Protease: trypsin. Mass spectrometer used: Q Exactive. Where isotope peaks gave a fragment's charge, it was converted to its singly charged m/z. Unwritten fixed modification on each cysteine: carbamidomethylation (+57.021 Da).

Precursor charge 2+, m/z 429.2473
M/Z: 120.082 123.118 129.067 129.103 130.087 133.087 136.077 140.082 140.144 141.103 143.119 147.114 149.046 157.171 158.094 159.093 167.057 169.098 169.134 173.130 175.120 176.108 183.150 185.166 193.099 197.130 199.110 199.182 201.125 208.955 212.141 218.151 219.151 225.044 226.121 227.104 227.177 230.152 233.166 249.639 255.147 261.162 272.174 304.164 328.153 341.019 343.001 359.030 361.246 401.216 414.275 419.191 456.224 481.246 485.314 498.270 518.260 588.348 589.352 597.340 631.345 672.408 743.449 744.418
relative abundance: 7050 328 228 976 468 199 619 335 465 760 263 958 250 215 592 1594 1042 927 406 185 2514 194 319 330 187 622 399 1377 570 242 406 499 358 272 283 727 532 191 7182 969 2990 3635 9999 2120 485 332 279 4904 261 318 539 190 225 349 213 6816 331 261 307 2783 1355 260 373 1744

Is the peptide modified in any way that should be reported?
The answer is no.

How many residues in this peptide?
Its length is 7 residues.

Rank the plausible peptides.
LFVPEPR
Conf.: very strong

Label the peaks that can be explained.
Imm-F	120.082
y1-NH3	158.094
int VP-CO	169.134
y1	175.120
int VP	197.130
int PE-CO	199.110
int PE	227.104
a2	233.166
y4++	249.639
y2-NH3	255.147
b2	261.162
y2	272.174
y3	401.216
y4-NH3	481.246
y4	498.270
y5	597.340